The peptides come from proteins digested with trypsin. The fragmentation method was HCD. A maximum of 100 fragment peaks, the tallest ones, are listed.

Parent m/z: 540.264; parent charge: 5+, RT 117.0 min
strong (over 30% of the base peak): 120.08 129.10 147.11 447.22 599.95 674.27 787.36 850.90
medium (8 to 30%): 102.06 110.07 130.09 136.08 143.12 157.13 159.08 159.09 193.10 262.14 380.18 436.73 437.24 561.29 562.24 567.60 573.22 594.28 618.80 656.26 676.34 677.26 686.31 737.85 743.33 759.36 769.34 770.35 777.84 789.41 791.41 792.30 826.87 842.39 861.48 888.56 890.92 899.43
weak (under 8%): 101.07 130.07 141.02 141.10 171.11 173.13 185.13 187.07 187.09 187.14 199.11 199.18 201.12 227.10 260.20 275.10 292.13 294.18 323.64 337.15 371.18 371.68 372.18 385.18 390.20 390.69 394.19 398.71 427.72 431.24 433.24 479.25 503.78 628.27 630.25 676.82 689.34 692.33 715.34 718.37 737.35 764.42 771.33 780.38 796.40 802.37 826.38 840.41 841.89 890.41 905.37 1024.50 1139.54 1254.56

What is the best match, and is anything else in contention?
LGERDDTIPPEYRHLLDDN[Deamidated]GQDK (prob. 0.99)

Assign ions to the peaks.
147.11 (y1); 262.14 (y2); 390.20 (y3); 447.22 (y4); 562.24 (y5); 677.26 (y6); 792.30 (y7); 905.37 (y8); 737.85 (y12 2+); 802.37 (y13 2+); 850.90 (y14 2+); 567.60 (y14 3+); 899.43 (y15 2+); 599.95 (y15 3+); 171.11 (b2); 686.31 (b6); 787.36 (b7); 394.19 (b7 2+); 840.41 (b14 2+); 129.10 (y1-H2O); 130.09 (y1-NH3); 372.18 (y3-H2O); 187.09 (y3-NH3 2+); 841.89 (y14-H2O 2+); 842.39 (y14-NH3 2+); 890.41 (y15-H2O 2+); 890.92 (y15-NH3 2+); 769.34 (b7-H2O); 385.18 (b7-H2O 2+); 143.12 (a2); 759.36 (a7); 159.08 (int. GE-CO); 187.07 (int. GE); 199.11 (int. PE-CO); 227.10 (int. PE); 437.24 (int. IPPE); 780.38 (int. PPEYRH); 796.40 (int. PEYRHL); 101.07 (immonium Q); 102.06 (immonium E); 110.07 (immonium H); 136.08 (immonium Y)

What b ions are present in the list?
b2, b6, b7 and b14.

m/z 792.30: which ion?
You are looking at y7 at m/z 792.30, which corresponds to the last 7 residues (DDNGQDK), charge 1+.

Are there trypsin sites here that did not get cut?
The enzyme failed to cut after R4 and R13, giving a count of 2.

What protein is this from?
Calpastatin (CAST, P20810), residues 607 to 629.